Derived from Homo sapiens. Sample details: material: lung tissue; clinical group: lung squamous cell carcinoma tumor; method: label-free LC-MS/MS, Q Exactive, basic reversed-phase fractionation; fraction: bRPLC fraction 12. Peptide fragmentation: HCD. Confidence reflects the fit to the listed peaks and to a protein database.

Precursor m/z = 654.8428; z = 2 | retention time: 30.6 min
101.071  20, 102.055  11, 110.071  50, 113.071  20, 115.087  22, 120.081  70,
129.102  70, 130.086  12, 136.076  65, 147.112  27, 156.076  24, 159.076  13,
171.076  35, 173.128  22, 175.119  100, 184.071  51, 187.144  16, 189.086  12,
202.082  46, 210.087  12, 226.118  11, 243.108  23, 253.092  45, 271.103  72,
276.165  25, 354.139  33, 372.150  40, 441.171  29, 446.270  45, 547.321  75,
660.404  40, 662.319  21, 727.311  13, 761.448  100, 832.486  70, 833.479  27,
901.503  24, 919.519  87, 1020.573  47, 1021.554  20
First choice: (+43.01)-GTSTSATLTGLTR
Conf.: 99%
Mods: carbamylation on the N-terminus
Error: +2.2 ppm
Neutral mass: 1307.671 Da
Order taken from the database: G1-T2, G10-L11
Ions assigned:
internal-SA	159.076
internal-TS-H2O	171.076
y1	175.119
b2-H2O	184.071
internal-TS	189.086
b2	202.082
b3-H2O	271.103
y2	276.165
b4-H2O	372.150
y4	446.270
y5	547.321
y6	660.404
y7	761.448
y8	832.486
y9-H2O	901.503
y9	919.519
y10	1020.573